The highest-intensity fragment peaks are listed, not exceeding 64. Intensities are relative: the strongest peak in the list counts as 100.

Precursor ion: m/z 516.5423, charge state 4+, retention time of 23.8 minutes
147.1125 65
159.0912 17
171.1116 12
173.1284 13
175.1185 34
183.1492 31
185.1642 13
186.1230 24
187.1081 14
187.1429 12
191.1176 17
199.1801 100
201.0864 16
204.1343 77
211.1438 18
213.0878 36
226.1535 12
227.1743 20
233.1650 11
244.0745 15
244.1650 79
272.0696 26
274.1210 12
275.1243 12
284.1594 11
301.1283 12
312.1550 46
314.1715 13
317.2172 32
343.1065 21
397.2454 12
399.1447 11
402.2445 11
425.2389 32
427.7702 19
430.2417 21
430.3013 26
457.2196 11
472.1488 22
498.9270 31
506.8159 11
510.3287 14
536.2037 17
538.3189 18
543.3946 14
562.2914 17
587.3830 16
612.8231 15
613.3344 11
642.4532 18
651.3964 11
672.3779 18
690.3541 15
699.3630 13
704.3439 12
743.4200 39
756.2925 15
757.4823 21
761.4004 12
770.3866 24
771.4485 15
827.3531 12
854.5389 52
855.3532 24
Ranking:
1. LLC[Carbamidomethyl]THHYGVKPDVILLGK, 99%
Theoretical neutral mass: 2062.1398 Da
Error: +0.2 ppm
Matched intensity: 42%
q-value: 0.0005
From protein: Ornithine aminotransferase (OAT, Q6LFH8)
Organism: Plasmodium falciparum
Identified fragments:
- 147.1125: y1+
- 186.1230: y2-H2O+
- 187.1081: y2-NH3+
- 199.1801: a2+
- 204.1343: y2+
- 227.1743: b2+
- 312.1550: int. PDV
- 317.2172: y3+
- 399.1447: int. C[Carbamidomethyl]TH
- 425.2389: int. PDVI
- 427.7702: y8++
- 430.3013: y4+
- 457.2196: int. HYGV
- 536.2037: int. C[Carbamidomethyl]THH
- 538.3189: int. PDVIL
- 642.4532: y6+
- 651.3964: y12++
- 757.4823: y7+
- 854.5389: y8+

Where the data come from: Sampled organism(s): Plasmodium falciparum 3D7. Saponin-isolated parasites lysed in NP-40 buffer, anti-HA immunoprecipitation with protein A/G beads, SDS elution, in-gel stacking, trypsin digestion; LC-MS/MS on Q Exactive HF with HCD fragmentation. Sample details: material: asexual blood-stage parasites (saponin-isolated); genotype: PfCullin-2-cDDHA knock-in (HA-tagged); treatment: bait PfCullin-2-HA; extract: anti-HA immunoprecipitate. The protein sample was treated with trypsin for digestion. Which instrument and fragmentation? Q Exactive HF and HCD.